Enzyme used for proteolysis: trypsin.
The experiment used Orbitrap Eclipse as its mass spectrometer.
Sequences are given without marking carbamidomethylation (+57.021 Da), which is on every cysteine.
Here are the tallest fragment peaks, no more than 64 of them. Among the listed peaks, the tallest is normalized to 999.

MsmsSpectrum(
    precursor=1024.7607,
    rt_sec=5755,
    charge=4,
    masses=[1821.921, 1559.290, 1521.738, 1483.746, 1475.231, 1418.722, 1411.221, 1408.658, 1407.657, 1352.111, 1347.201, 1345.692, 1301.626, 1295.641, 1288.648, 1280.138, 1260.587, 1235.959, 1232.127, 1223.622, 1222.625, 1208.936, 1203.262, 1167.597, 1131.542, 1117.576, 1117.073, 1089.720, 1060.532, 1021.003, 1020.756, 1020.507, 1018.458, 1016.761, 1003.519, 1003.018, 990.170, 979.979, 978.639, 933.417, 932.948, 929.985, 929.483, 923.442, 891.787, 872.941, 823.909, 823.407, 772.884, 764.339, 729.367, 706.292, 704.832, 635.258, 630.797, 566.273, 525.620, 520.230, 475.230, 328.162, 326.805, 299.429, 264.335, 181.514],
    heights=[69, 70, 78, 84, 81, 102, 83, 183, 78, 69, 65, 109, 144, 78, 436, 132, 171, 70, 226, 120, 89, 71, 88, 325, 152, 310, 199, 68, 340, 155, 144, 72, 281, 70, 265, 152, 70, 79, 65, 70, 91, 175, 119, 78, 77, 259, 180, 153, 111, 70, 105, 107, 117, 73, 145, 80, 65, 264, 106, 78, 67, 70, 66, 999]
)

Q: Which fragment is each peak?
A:
520.230 → y4
635.258 → y5
706.292 → y6
933.417 → y8
1301.626 → y12
729.367 → y13²⁺
772.884 → y14²⁺
823.407 → y15²⁺
872.941 → y16²⁺
929.483 → y17²⁺
1003.018 → y18²⁺
1060.532 → y19²⁺
1117.073 → y20²⁺
1167.597 → y21²⁺
1288.648 → y23²⁺
1418.722 → y25²⁺
328.162 → b5
475.230 → b6
1018.458 → b12
1131.542 → b13
1260.587 → b14
1407.657 → b15
1222.625 → y22-H2O²⁺
1280.138 → y23-NH3²⁺
1020.507 → precursor-NH3⁴⁺
823.909 → y15²⁺ 13C
929.985 → y17²⁺ 13C
1003.519 → y18²⁺ 13C
1020.756 → precursor-NH3⁴⁺ 13C
1021.003 → precursor-NH3⁴⁺ 13C2
1117.576 → y20²⁺ 13C

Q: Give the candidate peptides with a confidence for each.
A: GAGAAFGSAQEALEFINQTLDFLVTSRPTAVNLADACNR
Probability: 0.99

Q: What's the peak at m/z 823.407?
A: That peak, m/z 823.407, is y15²⁺: the last 15 residues (TSRPTAVNLADACNR), charge 2+.

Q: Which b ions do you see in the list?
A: b5, b6, b12, b13, b14 and b15.

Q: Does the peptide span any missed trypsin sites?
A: Zero.

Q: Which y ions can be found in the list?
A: y4, y5, y6, y8, y12, y13, y14, y15, y16, y17, y18, y19, y20, y21, y23 and y25.